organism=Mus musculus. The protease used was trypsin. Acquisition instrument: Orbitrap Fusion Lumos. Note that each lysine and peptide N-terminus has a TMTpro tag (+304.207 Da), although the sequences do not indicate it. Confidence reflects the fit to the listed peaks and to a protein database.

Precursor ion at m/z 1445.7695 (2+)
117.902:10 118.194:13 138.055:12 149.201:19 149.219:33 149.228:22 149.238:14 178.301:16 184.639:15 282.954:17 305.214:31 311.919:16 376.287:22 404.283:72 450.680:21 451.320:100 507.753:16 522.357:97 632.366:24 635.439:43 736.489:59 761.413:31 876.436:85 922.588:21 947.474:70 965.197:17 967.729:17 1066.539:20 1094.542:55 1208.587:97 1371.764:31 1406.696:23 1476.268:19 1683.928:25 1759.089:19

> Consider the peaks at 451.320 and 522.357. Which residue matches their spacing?
A gap of 71.037 fits alanine (A), residue mass 71.037.

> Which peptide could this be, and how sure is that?
VNNEDAFNPTISSSTSSVTIAK, 99%

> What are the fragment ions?
305.214 = intact tag, 376.287 = a1, 404.283 = b1, 451.320 = y1, 522.357 = y2, 632.366 = b3, 635.439 = y3, 736.489 = y4, 761.413 = b4, 876.436 = b5, 922.588 = y6, 947.474 = b6, 1094.542 = b7, 1208.587 = b8, 1371.764 = y11, 1406.696 = b10

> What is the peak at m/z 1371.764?
The peak at m/z 1371.764 is the ion y11, which here means the last 11 residues (SSSTSSVTIAK), charge 1+.

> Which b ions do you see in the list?
b1, b3, b4, b5, b6, b7, b8 and b10.

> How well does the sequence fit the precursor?
The mass error is +1.0 ppm, as the calculated m/z is 1445.7681.